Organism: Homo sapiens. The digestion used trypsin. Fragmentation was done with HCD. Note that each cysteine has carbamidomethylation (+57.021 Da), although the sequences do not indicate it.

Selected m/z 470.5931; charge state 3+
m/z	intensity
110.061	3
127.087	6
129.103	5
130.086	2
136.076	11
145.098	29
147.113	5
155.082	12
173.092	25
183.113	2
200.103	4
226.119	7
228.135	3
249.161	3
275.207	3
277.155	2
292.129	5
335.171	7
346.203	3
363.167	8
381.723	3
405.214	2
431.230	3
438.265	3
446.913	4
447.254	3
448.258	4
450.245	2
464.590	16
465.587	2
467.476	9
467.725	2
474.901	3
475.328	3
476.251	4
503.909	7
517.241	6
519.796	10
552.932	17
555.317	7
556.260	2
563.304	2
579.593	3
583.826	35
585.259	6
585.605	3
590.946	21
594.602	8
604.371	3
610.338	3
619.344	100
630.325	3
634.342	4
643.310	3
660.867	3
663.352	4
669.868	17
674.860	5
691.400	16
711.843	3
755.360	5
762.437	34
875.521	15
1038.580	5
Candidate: ATAGAYIASQ[Deamidated]TVKK (high)
PTMs: deamidation on Q10
Elemental formula: C62H104N16O21
Theoretical neutral mass: 1408.7562 Da
Neutral mass: 1408.757 Da
Stretches of unproven order: T11-V12
Assignments:
147.113  y1
275.207  y2
475.328  y4
604.371  y5
691.400  y6
346.203  y6^2
762.437  y7
381.723  y7^2
875.521  y8
438.265  y8^2
1038.580  y9
519.796  y9^2
555.317  y10^2
583.826  y11^2
619.344  y12^2
669.868  y13^2
446.913  y13^3
173.092  b2
129.103  y1-H2O
130.086  y1-NH3
610.338  y12-H2O^2
660.867  y13-H2O^2
155.082  b2-H2O
226.119  b3-H2O
517.241  b6-H2O
630.325  b7-H2O
145.098  a2
464.590  parent-H2O^3
200.103  int AGA
249.161  int YI-CO
277.155  int YI
292.129  int GAY
363.167  int AGAY
405.214  int GAYI
136.076  immonium Y